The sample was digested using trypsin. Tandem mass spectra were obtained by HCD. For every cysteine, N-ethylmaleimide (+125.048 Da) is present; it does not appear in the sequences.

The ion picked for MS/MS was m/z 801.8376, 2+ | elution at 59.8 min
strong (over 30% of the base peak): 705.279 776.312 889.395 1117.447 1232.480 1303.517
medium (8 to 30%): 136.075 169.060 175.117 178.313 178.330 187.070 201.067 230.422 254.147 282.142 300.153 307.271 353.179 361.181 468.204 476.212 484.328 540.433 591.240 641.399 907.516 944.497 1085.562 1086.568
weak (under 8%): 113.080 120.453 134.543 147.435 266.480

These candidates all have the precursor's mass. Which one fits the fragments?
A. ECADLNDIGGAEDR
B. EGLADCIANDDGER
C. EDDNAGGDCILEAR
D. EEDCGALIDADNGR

Select B (EGLADCIANDDGER). Matched b and y ion counts: 1 for A, 12 for B, 1 for C and 2 for D.

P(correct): 99%
Ions assigned: b2-H2O at 169.060 | y1 at 175.117 | b2 at 187.070 | b3-H2O at 282.142 | b3 at 300.153 | b4-H2O at 353.179 | y3 at 361.181 | b5-H2O at 468.204 | y4 at 476.212 | y5 at 591.240 | y6 at 705.279 | y7 at 776.312 | y8 at 889.395 | y9 at 1117.447 | y10 at 1232.480 | y11 at 1303.517